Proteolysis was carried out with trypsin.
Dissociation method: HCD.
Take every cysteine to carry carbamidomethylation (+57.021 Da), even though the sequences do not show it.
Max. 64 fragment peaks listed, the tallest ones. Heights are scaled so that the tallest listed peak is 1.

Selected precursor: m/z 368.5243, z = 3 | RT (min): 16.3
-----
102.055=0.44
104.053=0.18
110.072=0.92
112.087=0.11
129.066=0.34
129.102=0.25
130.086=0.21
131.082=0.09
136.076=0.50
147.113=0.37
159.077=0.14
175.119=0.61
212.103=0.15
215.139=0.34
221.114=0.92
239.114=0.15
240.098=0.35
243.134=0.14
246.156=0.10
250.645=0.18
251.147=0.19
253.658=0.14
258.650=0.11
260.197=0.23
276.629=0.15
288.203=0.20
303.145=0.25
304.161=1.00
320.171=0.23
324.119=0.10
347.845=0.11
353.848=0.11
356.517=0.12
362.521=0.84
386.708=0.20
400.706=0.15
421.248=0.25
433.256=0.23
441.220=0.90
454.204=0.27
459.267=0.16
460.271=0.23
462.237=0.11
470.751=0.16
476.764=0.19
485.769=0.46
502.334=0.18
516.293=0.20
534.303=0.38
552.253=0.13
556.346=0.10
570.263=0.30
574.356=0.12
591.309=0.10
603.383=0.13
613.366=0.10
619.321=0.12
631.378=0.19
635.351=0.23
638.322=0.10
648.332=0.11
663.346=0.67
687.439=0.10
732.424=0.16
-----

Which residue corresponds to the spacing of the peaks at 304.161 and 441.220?
Subtraction gives 137.059, which matches the residue mass of histidine (H) (137.059).

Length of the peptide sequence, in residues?
Residues: 8.

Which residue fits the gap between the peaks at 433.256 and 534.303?
Between the peaks lies a gap of 101.047, matching threonine (T), for which the residue mass is 101.048.

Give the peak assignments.
102.055 is imm. E, 110.072 is imm. H, 112.087 is imm. R-NH3, 136.076 is imm. Y, 175.119 is y1, 215.139 is LT internal, 221.114 is y3(2+), 258.650 is b4-H2O(2+), 276.629 is y4-H2O(2+), 303.145 is b2-NH3, 304.161 is y2, 320.171 is b2, 362.521 is precursor-H2O(3+), 400.706 is b6(2+), 433.256 is b3, 441.220 is y3, 462.237 is y7-NH3(2+), 470.751 is y7(2+), 516.293 is b4-H2O, 534.303 is b4, 552.253 is y4-H2O, 570.263 is y4, 635.351 is a5, 663.346 is b5

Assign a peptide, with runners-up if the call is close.
1. YRLTEHER, confident

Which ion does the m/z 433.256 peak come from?
It is b3 at m/z 433.256: the first 3 residues (YRL), charge 1+.

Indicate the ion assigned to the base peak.
It is y2 at m/z 304.161: the last 2 residues (ER), charge 1+.